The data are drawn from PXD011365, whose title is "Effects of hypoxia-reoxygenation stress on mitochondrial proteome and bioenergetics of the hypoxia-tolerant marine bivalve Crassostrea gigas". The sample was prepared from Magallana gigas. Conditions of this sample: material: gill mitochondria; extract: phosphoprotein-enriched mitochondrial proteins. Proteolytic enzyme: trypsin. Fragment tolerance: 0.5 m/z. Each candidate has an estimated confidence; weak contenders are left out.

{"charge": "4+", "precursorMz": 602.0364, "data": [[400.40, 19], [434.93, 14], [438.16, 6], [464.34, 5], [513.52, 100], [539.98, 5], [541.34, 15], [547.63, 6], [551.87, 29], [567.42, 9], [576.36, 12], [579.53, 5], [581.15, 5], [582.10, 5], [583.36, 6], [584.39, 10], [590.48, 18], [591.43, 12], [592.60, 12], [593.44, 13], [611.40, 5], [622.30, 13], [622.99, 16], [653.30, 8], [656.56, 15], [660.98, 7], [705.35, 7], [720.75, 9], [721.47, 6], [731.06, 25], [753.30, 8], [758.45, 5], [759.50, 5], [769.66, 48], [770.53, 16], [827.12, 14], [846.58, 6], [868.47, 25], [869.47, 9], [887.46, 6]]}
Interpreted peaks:
y10++	656.56
y11++	720.75
y12++	769.66
y12+++	513.52
y13++	827.12
y18+++	731.06
b5	541.34
b7	753.30
b8	868.47
b8++	434.93
b8 13C	869.47
Match: SKPLDPDDPEIPFTEDDYRR
Certainty: 0.90
Modifications: none; Share of listed intensity explained: 51%; Bond coverage: 6 of 19; Measured neutral mass: 2404.116 Da; Order not fixed by the main ion series: S1-K2, P3-D5, P6-D7, I11-R20